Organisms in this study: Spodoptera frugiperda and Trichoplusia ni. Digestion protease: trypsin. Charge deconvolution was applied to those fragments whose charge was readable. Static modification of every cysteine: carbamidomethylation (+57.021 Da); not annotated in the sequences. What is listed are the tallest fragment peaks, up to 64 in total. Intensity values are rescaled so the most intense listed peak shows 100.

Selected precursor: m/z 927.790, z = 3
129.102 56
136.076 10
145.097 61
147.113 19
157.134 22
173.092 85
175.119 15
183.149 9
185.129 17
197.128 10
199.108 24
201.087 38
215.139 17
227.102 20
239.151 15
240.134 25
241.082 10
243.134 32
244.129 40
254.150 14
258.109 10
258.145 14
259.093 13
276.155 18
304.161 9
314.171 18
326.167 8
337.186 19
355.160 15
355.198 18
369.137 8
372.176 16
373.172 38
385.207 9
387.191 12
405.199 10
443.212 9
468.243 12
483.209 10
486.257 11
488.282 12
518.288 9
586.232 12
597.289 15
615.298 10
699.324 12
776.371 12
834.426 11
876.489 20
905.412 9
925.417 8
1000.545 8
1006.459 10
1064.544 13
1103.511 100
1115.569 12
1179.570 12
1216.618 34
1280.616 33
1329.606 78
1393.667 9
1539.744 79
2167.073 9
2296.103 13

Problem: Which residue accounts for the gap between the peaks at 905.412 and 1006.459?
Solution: Subtraction gives 101.047, which matches the residue mass of threonine (T) (101.048).

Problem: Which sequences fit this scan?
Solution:
1. TAAELELEEQKPLPEPTEEEIEEK - 0.99

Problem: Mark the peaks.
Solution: 129.102 = y1-H2O, 145.097 = a2, 147.113 = y1, 173.092 = b2, 199.108 = int. PT, 201.087 = int. AE, 215.139 = int. EL-CO, 227.102 = int. PE, 241.082 = int. EE-H2O, 243.134 = int. EL, 244.129 = b3, 258.109 = int. EQ, 258.145 = y2-H2O, 259.093 = int. EE, 276.155 = y2, 314.171 = int. AEL, 355.160 = b4-H2O, 372.176 = int. ELE, 373.172 = b4, 385.207 = int. AAEL, 387.191 = y3-H2O, 405.199 = y3, 443.212 = int. AELE, 468.243 = b5-H2O, 486.257 = b5, 597.289 = b6-H2O, 615.298 = b6, 699.324 = int. PTEEEI, 776.371 = y6, 834.426 = y14++, 905.412 = y7, 1006.459 = y8, 1103.511 = y9, 1329.606 = y11, 1539.744 = y13, 2167.073 = y18, 2296.103 = y19